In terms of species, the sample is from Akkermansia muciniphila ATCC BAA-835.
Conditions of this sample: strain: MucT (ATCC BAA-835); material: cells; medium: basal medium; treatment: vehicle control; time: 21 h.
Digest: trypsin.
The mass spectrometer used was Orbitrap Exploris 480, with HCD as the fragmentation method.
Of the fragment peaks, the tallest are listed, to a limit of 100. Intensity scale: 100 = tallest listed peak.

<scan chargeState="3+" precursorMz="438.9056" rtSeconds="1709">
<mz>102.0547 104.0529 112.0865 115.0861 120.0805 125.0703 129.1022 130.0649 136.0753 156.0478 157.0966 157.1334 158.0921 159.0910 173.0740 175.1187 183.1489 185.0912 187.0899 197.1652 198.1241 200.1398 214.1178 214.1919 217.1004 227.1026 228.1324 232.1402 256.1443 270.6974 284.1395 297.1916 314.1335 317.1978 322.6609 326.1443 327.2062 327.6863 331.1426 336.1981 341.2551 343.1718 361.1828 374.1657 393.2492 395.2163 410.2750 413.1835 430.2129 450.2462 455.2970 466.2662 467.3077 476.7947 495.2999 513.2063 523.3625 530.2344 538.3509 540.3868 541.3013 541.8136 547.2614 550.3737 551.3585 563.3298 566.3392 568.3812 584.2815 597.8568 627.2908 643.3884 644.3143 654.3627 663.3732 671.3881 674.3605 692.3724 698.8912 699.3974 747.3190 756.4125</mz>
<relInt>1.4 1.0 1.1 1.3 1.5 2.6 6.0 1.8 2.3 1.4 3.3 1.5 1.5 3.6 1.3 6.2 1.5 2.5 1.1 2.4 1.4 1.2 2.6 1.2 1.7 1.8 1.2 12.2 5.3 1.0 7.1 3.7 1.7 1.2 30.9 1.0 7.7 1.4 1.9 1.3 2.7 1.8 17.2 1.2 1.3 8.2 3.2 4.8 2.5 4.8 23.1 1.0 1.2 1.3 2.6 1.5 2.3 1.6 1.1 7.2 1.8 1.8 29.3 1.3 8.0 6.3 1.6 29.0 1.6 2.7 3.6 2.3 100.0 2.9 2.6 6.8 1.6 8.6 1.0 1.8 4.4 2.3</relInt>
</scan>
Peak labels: 175.1187 (y1 +R), 232.1402 (y2 +G), 361.1828 (y3 +E), 547.2614 (y4 +W), 644.3143 (y5 +P), 322.6609 (y5^2+), 747.3190 (y6 +C), 374.1657 (y6^2+), 341.2551 (b3 +KIV), 455.2970 (b4 +N), 568.3812 (b5 +L), 671.3881 (b6 +C), 336.1981 (b6^2+), 158.0921 (y1-17), 343.1718 (y3-18), 530.2344 (y4-17), 627.2908 (y5-17), 550.3737 (b5-18), 551.3585 (b5-17), 654.3627 (b6-17), 327.6863 (b6-17^2+), 214.1919 (a2), 540.3868 (a5), 200.1398 (NL-28 internal), 214.1178 (VN internal), 217.1004 (LC internal), 228.1324 (NL internal), 256.1443 (PW-28 internal), 284.1395 (PW internal), 331.1426 (NLC internal), 413.1835 (PWE internal), 430.2129 (VNLC internal), 102.0547 (E immonium), 112.0865 (R-17 immonium), 159.0910 (W immonium)
Likeliest peptide: KIVNLCPWEGR
Match confidence: 0.99
Not ruled out: none found
PTMs: none; Precursor mass error: +2.7 ppm; Intensity explained: 74%; Backbone bonds with an ion: 8 of 10; Species: Akkermansia muciniphila; Precursor neutral mass: 1313.695 Da; Residues the ladder does not order: K1-V3